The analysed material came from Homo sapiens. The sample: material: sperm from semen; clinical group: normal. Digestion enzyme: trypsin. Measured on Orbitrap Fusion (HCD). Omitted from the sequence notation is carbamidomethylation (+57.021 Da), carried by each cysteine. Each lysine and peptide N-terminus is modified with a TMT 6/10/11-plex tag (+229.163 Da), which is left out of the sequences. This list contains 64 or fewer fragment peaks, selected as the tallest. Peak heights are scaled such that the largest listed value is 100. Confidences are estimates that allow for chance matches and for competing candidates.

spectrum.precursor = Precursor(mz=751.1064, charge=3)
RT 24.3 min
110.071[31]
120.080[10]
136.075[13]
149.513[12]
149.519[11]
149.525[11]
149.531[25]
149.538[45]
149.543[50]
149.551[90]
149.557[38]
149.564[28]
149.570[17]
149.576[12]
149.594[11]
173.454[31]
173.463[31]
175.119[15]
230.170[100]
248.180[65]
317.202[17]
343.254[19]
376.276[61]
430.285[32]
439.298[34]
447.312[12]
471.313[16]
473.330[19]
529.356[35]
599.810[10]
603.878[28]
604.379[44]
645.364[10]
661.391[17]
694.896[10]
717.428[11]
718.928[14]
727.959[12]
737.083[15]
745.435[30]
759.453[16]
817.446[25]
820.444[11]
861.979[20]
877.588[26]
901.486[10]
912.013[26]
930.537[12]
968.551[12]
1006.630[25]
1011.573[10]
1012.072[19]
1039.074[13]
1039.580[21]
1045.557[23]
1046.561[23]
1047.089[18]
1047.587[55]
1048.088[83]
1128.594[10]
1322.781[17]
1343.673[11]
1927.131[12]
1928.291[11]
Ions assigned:
376.276: y1
877.588: y4
439.298: y4²⁺
1006.630: y5
603.878: y7²⁺
661.391: y8²⁺
861.979: y11²⁺
317.202: b1
430.285: b2
529.356: b3
817.446: b5
930.537: b6
1045.557: b7
1128.594: b8-H2O
745.435: p-NH3³⁺
230.170: intact tag
1046.561: b7 isotope
Candidates:
* SIVCQIDTVEGSKK | 0.99
Mass error: +5.0 ppm
Cleavages seen: 9 of 13
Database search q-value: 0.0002
From protein: Intermembrane lipid transfer protein VPS13A (VPS13A, Q96RL7)
Protein's organism: Homo sapiens
Order not shown by the fragments: C4-Q5, T8-V9, G11-K13